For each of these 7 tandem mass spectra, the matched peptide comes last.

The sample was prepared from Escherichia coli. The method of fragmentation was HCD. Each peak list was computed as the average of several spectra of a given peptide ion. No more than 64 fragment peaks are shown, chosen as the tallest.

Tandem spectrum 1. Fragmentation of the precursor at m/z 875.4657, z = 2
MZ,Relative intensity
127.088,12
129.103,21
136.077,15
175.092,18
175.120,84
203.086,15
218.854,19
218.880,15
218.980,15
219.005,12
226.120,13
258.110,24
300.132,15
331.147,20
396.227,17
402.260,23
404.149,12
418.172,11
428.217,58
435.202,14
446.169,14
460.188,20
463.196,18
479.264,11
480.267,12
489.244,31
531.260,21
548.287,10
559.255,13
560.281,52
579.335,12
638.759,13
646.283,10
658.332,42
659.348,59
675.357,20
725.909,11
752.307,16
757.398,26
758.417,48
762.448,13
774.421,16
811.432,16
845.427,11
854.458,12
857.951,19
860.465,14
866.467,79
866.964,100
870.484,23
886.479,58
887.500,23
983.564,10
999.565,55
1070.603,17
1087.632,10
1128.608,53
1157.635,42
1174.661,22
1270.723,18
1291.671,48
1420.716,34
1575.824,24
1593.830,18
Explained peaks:
imm(Y): 136.077
y(1): 175.120
b(4): 300.132
y(3): 402.260
a(5): 435.202
b(5)-NH3: 446.169
b(5): 463.196
b(6)-NH3: 559.255
b(7)-NH3: 646.283
y(6)-NH3: 658.332
y(6): 675.357
y(13)^2: 725.909
y(7)-NH3: 757.398
y(7): 774.421
b(9)-H2O: 845.427
p-H2O^2: 866.467
p-NH3^2: 866.964
y(8)-NH3: 870.484
y(9)-NH3: 983.564
y(10)-NH3: 1070.603
y(10): 1087.632
y(11)-NH3: 1157.635
y(11): 1174.661
y(12)-NH3: 1270.723
b(16): 1575.824
Sequences that fit:
* AGGNYLSSLLVGSEARR, probability 99%
Monoisotopic mass: 1748.9169 Da
Intensity explained: 42%

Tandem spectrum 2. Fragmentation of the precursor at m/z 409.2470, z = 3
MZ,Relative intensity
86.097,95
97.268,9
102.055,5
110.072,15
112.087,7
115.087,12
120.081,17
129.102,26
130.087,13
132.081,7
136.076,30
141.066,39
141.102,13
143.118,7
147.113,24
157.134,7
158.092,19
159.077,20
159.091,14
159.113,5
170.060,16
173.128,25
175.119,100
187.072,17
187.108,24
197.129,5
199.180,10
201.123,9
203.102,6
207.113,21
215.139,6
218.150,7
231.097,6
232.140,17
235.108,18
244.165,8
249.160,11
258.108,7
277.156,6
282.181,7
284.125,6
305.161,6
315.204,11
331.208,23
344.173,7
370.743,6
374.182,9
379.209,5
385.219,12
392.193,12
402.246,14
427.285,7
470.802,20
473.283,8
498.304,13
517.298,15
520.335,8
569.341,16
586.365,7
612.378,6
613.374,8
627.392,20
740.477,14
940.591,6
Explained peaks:
imm(L/I): 86.097
imm(R-NH3): 112.087
y(1)-H2O: 129.102
y(1)-NH3: 130.087
y(1): 147.113
a(2): 159.077
b(2): 187.072
y(2): 244.165
y(6)^2: 370.743
y(7)^2: 427.285
y(8)^2: 470.802
y(9)^2: 520.335
y(10)-NH3^2: 569.341
p^2: 613.374
y(5): 627.392
y(6): 740.477
y(8): 940.591
Sequences that fit:
* ADVSLILRNPK, probability 99%
Monoisotopic mass: 1224.7190 Da
Intensity explained: 32%

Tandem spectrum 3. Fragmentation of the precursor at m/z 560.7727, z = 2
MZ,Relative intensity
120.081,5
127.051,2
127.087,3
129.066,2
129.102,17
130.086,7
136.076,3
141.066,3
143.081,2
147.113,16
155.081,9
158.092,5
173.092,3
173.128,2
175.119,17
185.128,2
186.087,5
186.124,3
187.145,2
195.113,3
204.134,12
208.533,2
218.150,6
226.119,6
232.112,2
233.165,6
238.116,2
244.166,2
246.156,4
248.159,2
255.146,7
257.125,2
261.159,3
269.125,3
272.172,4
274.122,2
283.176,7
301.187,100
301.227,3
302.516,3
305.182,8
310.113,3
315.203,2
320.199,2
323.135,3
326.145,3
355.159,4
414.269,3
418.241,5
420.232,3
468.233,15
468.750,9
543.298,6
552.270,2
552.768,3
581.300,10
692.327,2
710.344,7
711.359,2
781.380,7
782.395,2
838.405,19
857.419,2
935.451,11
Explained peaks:
imm(Y): 136.076
a(2): 158.092
y(1): 175.119
b(2): 186.087
PGA internal: 226.119
a(3): 255.146
NPG internal: 269.125
b(4)-NH3: 323.135
PGAE internal: 355.159
y(4): 418.241
y(9)^2: 468.233
y(5): 581.300
y(6): 710.344
y(6) iso1: 711.359
y(7): 781.380
y(7) iso1: 782.395
y(8): 838.405
y(9): 935.451
Sequences that fit:
* ANPGAEYAATR, probability 99%
Monoisotopic mass: 1119.5309 Da
Intensity explained: 31%

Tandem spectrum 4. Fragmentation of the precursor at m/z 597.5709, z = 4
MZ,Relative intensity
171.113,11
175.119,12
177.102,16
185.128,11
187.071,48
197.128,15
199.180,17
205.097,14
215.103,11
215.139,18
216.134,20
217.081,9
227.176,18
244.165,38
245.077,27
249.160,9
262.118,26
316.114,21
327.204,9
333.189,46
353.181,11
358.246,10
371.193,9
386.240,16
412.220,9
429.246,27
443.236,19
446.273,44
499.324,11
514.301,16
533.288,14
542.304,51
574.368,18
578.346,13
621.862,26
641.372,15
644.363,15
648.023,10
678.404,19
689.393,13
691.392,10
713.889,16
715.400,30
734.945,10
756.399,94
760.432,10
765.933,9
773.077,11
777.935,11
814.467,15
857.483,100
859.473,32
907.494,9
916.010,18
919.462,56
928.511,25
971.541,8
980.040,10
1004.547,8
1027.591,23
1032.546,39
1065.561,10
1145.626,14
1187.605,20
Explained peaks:
b(2): 187.071
b(3): 316.114
y(3)-H2O: 333.189
EIQ-H2O internal: 353.181
EIQ internal: 371.193
y(9)^2: 533.288
y(5): 644.363
y(17)^3: 691.392
y(12)^2: 713.889
y(6): 715.400
y(13)^2: 777.935
y(7): 814.467
y(14)^2: 859.473
y(15)-NH3^2: 907.494
y(15)^2: 916.010
y(8): 928.511
y(16)^2: 980.040
y(9): 1065.561
Sequences that fit:
* ADEIQIYKYVVHNVAHRFGK, probability 99%
Monoisotopic mass: 2386.2546 Da
Intensity explained: 26%

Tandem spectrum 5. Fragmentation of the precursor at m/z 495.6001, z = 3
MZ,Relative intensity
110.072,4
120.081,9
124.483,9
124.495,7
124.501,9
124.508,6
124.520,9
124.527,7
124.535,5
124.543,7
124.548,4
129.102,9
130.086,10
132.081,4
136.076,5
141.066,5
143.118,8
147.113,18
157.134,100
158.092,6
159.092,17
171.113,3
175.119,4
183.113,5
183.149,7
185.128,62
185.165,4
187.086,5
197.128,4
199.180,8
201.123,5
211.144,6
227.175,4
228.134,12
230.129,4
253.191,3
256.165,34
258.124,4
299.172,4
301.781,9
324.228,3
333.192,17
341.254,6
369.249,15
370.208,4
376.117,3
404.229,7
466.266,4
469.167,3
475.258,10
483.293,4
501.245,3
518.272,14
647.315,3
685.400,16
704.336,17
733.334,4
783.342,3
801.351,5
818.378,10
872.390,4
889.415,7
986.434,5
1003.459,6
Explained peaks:
y(1)-H2O: 129.102
y(1)-NH3: 130.086
y(1): 147.113
a(2): 157.134
imm(W): 159.092
b(2): 185.128
LL-CO internal: 199.180
LL internal: 227.175
LN internal: 228.134
AW-CO internal: 230.129
b(3): 256.165
AW internal: 258.124
LNA internal: 299.172
y(2): 333.192
a(4): 341.254
b(4): 369.249
y(3): 404.229
y(4)-NH3: 501.245
y(4): 518.272
y(5): 647.315
y(6): 704.336
y(7)-NH3: 801.351
y(7): 818.378
y(8)-NH3: 872.390
y(8): 889.415
y(9)-NH3: 986.434
y(9): 1003.459
Sequences that fit:
* ALALLNANGENAWK, probability 99%
Monoisotopic mass: 1483.7783 Da
Intensity explained: 66%

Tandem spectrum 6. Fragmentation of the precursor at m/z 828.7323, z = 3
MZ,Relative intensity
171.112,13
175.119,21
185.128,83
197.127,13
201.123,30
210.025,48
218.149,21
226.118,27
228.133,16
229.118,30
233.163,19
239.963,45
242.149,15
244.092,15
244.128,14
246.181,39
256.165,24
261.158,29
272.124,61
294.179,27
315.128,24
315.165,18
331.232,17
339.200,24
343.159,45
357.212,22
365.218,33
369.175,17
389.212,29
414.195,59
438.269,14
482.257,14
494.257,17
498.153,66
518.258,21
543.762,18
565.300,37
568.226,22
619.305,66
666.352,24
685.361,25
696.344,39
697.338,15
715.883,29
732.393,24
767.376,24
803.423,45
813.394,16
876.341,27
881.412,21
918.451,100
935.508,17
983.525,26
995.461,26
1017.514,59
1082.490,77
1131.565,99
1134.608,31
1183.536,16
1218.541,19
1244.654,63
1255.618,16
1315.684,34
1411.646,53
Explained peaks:
b(2): 185.128
b(3): 256.165
AEA internal: 272.124
y(2): 294.179
TVN internal: 315.165
b(4)-H2O: 339.200
b(4): 357.212
y(3): 365.218
b(5)-H2O: 438.269
y(4): 494.257
y(5): 565.300
b(12)-H2O^2: 619.305
y(6): 696.344
y(6) iso1: 697.338
y(7): 767.376
y(8): 881.412
y(9): 995.461
y(10): 1082.490
b(12): 1255.618
Sequences that fit:
* AIATVNKQEDANFSNNAMAEAFK, probability 99%
Monoisotopic mass: 2483.1751 Da
Intensity explained: 31%

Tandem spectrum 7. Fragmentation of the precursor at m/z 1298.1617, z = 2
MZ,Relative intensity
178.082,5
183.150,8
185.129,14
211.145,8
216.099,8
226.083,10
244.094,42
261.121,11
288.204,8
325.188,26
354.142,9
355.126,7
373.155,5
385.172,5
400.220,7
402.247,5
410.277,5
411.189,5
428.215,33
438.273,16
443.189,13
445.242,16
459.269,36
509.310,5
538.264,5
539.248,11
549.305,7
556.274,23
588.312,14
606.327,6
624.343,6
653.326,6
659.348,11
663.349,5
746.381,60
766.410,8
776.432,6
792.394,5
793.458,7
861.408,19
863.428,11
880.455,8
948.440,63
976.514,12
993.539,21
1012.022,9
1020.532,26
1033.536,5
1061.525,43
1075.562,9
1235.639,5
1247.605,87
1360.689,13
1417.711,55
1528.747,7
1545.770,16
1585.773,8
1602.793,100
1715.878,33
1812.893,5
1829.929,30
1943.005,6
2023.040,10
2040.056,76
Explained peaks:
PL-CO internal: 183.150
b(2): 185.129
PL internal: 211.145
NE-CO internal: 216.099
NE-H2O internal: 226.083
NE internal: 244.094
y(2): 288.204
PLN internal: 325.188
a(4): 400.220
y(3): 402.247
b(4)-NH3: 411.189
b(4): 428.215
PLNL internal: 438.273
y(4): 459.269
b(5)-H2O: 538.264
b(5)-NH3: 539.248
b(5): 556.274
y(5): 588.312
b(6): 653.326
y(6): 659.348
y(7): 746.381
b(7): 766.410
y(8): 861.408
b(8)-NH3: 863.428
b(8): 880.455
y(9): 948.440
b(9)-NH3: 976.514
b(9): 993.539
y(19)-NH3^2: 1012.022
y(19)^2: 1020.532
b(10)-NH3: 1033.536
y(10): 1061.525
y(20)-H2O^2: 1075.562
b(12): 1235.639
y(11): 1247.605
y(12): 1360.689
y(13): 1417.711
y(14)-NH3: 1528.747
y(14): 1545.770
y(15)-NH3: 1585.773
y(15): 1602.793
y(16): 1715.878
y(17)-NH3: 1812.893
y(17): 1829.929
y(18): 1943.005
y(19)-NH3: 2023.040
y(19): 2040.056
Sequences that fit:
* AINEQPLNLGQGIWLSDSAEGNLR, probability 99%
Monoisotopic mass: 2594.3089 Da
Intensity explained: 89%